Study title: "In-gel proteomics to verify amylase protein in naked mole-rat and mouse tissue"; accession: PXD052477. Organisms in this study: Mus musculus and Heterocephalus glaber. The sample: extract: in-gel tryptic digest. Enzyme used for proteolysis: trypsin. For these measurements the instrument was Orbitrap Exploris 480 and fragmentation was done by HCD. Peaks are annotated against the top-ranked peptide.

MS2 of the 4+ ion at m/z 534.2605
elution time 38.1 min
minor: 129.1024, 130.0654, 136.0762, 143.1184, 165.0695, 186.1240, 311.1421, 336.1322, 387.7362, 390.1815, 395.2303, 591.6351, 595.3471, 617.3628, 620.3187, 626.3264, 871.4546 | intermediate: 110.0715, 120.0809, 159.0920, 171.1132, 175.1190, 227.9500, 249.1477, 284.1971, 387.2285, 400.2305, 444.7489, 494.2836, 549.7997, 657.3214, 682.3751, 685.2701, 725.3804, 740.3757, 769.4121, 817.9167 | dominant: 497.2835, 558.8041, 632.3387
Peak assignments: 175.1190 (y1+ +R); 617.3628 (y5+); 444.7489 (y7++ +DR); 494.2836 (y8++ +V); 558.8041 (y9++ +E); 632.3387 (y10++ +F); 725.3804 (y11++ +W); 817.9167 (y13++ +GQ); 685.2701 (b6+); 549.7997 (y9-H2O++); 110.0715 (immonium H); 120.0809 (immonium F); 159.0920 (immonium W)
Match: M[+15.9949]QSHGQWFEVDRTEVIR [secure, 99%]
Molecular formula: C92H140N28O29S; Monoisotopic mass: 2133.0062 Da; Error: +3.1 ppm; Bond coverage: 8 of 16; Neutral mass: 2133.013 Da; Order not fixed by the main ion series: M1-H4, G5-Q6, D11-R12, T13-I16
Likely also present: VALVYGQMNEPPGAR, charge 3, m/z 534.61; its peaks: 171.1132 (b2+); 284.1971 (b3+); 400.2305 (y4+); 497.2835 (y5+); 626.3264 (y6+)